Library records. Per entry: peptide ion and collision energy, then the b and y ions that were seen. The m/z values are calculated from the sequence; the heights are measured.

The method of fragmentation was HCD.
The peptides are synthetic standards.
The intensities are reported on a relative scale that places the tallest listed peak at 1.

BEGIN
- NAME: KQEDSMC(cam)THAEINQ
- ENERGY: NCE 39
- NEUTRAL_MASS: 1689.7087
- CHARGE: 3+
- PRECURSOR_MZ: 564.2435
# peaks
m/z 147.076 intensité 1.00 = y1+
m/z 559.224 intensité 0.27 = b9++
m/z 659.264 intensité 0.26 = b11++
m/z 594.742 intensité 0.19 = b10++
m/z 980.381 intensité 0.14 = b8+
m/z 588.262 intensité 0.13 = b5+
m/z 501.230 intensité 0.11 = b4+
m/z 719.303 intensité 0.11 = b6+
m/z 879.333 intensité 0.10 = b7+
m/z 257.161 intensité 0.07 = b2+
m/z 261.119 intensité 0.06 = y2+
m/z 386.203 intensité 0.06 = b3+
m/z 595.750 intensité 0.03 = y10++
END

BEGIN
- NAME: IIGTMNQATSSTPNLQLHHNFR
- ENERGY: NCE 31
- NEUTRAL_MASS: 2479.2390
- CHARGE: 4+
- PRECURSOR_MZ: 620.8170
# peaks
m/z 638.339 intensité 1.00 = y10++
m/z 826.419 intensité 0.75 = y14++
m/z 775.895 intensité 0.49 = y13++
m/z 732.379 intensité 0.28 = y12++
m/z 227.175 intensité 0.28 = b2+
m/z 861.937 intensité 0.22 = y15++
m/z 688.863 intensité 0.21 = y11++
m/z 758.387 intensité 0.20 = b7+
m/z 573.289 intensité 0.18 = y4+
m/z 710.348 intensité 0.18 = y5+
m/z 630.328 intensité 0.13 = b6+
m/z 823.432 intensité 0.13 = y6+
m/z 436.230 intensité 0.11 = y3+
m/z 951.491 intensité 0.09 = y7+
m/z 1275.671 intensité 0.09 = y10+
m/z 425.895 intensité 0.09 = y10+++
m/z 532.791 intensité 0.08 = y8++
m/z 175.119 intensité 0.08 = y1+
m/z 829.424 intensité 0.08 = b8+
m/z 516.285 intensité 0.05 = b5+
m/z 385.245 intensité 0.04 = b4+
m/z 699.341 intensité 0.04 = y18+++
m/z 589.812 intensité 0.04 = y9++
m/z 284.197 intensité 0.03 = b3+
m/z 322.187 intensité 0.03 = y2+
m/z 1064.575 intensité 0.03 = y8+
m/z 412.220 intensité 0.02 = y6++
END

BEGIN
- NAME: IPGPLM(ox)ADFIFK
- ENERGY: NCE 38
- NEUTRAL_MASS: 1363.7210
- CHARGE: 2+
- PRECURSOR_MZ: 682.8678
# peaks
m/z 294.181 intensité 1.00 = y2+
m/z 147.113 intensité 0.61 = y1+
m/z 626.326 intensité 0.27 = y11++
m/z 740.398 intensité 0.26 = y6+
m/z 554.334 intensité 0.26 = y4+
m/z 958.470 intensité 0.23 = b9+
m/z 211.144 intensité 0.22 = b2+
m/z 365.218 intensité 0.21 = b4+
m/z 549.289 intensité 0.18 = y9++
m/z 887.433 intensité 0.17 = y7+
m/z 268.166 intensité 0.12 = b3+
m/z 811.402 intensité 0.12 = b8+
m/z 407.265 intensité 0.11 = y3+
m/z 669.361 intensité 0.10 = y5+
m/z 1000.517 intensité 0.09 = y8+
m/z 1154.591 intensité 0.09 = y10+
m/z 577.799 intensité 0.07 = y10++
m/z 625.338 intensité 0.04 = b6+
m/z 1097.570 intensité 0.04 = y9+
m/z 478.302 intensité 0.03 = b5+
m/z 1071.554 intensité 0.02 = b10+
m/z 696.375 intensité 0.02 = b7+
m/z 500.762 intensité 0.02 = y8++
m/z 1251.644 intensité 0.01 = y11+
END

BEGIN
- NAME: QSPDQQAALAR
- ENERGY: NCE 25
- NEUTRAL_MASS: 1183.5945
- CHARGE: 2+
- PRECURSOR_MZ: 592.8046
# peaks
m/z 485.259 intensité 1.00 = y9++
m/z 969.511 intensité 0.40 = y9+
m/z 216.098 intensité 0.21 = b2+
m/z 501.314 intensité 0.17 = y5+
m/z 629.373 intensité 0.17 = y6+
m/z 430.277 intensité 0.11 = y4+
m/z 359.240 intensité 0.11 = y3+
m/z 175.119 intensité 0.11 = y1+
m/z 246.156 intensité 0.11 = y2+
m/z 528.775 intensité 0.08 = y10++
m/z 556.236 intensité 0.05 = b5+
END

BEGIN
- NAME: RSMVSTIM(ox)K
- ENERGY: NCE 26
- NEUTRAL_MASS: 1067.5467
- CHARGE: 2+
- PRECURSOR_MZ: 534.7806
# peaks
m/z 775.413 intensité 1.00 = b7+
m/z 294.148 intensité 0.56 = y2+
m/z 922.448 intensité 0.53 = b8+
m/z 147.113 intensité 0.40 = y1+
m/z 662.329 intensité 0.38 = b6+
m/z 388.210 intensité 0.13 = b7++
m/z 461.728 intensité 0.12 = b8++
m/z 474.249 intensité 0.11 = b4+
m/z 561.281 intensité 0.09 = b5+
m/z 407.232 intensité 0.07 = y3+
m/z 595.312 intensité 0.05 = y5+
m/z 912.453 intensité 0.05 = y8+
m/z 508.280 intensité 0.03 = y4+
END

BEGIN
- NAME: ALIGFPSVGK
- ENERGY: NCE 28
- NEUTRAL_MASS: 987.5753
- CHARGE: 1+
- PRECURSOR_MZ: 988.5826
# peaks
m/z 487.287 intensité 1.00 = y5+
m/z 691.377 intensité 0.24 = y7+
m/z 502.302 intensité 0.14 = b5+
m/z 804.461 intensité 0.14 = y8+
m/z 634.356 intensité 0.09 = y6+
m/z 355.234 intensité 0.09 = b4+
m/z 785.456 intensité 0.06 = b8+
m/z 303.203 intensité 0.05 = y3+
m/z 686.387 intensité 0.04 = b7+
m/z 842.477 intensité 0.03 = b9+
m/z 204.134 intensité 0.03 = y2+
m/z 599.355 intensité 0.02 = b6+
m/z 917.545 intensité 0.02 = y9+
m/z 298.213 intensité 0.02 = b3+
m/z 390.235 intensité 0.02 = y4+
m/z 185.128 intensité 0.02 = b2+
END

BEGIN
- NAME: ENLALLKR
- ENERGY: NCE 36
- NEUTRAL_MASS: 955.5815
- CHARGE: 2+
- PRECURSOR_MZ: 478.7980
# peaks
m/z 600.419 intensité 1.00 = y5+
m/z 529.382 intensité 0.73 = y4+
m/z 416.298 intensité 0.44 = y3+
m/z 175.119 intensité 0.42 = y1+
m/z 244.093 intensité 0.41 = b2+
m/z 713.503 intensité 0.40 = y6+
m/z 303.214 intensité 0.18 = y2+
m/z 357.177 intensité 0.08 = b3+
m/z 300.713 intensité 0.08 = y5++
m/z 357.255 intensité 0.06 = y6++
m/z 827.546 intensité 0.06 = y7+
m/z 265.195 intensité 0.05 = y4++
m/z 414.277 intensité 0.03 = y7++
m/z 428.214 intensité 0.02 = b4+
END

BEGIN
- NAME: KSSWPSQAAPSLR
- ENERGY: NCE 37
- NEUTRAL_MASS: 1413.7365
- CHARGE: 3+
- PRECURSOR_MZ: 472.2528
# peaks
m/z 472.288 intensité 1.00 = y4+
m/z 614.362 intensité 0.23 = y6+
m/z 489.246 intensité 0.17 = b4+
m/z 175.119 intensité 0.16 = y1+
m/z 543.325 intensité 0.16 = y5+
m/z 236.648 intensité 0.13 = y4++
m/z 375.235 intensité 0.10 = y3+
m/z 801.389 intensité 0.08 = b7+
m/z 742.421 intensité 0.05 = y7+
m/z 673.330 intensité 0.04 = b6+
m/z 872.426 intensité 0.04 = b8+
m/z 288.203 intensité 0.03 = y2+
m/z 829.453 intensité 0.03 = y8+
m/z 337.169 intensité 0.02 = b6++
m/z 293.653 intensité 0.02 = b5++
m/z 245.126 intensité 0.01 = b4++
m/z 216.134 intensité 0.01 = b2+
m/z 586.298 intensité 0.01 = b5+
m/z 303.166 intensité 0.01 = b3+
m/z 401.198 intensité 0.01 = b7++
m/z 436.717 intensité 0.01 = b8++
m/z 272.166 intensité 0.01 = y5++
m/z 943.463 intensité 0.01 = b9+
m/z 926.505 intensité 0.01 = y9+
END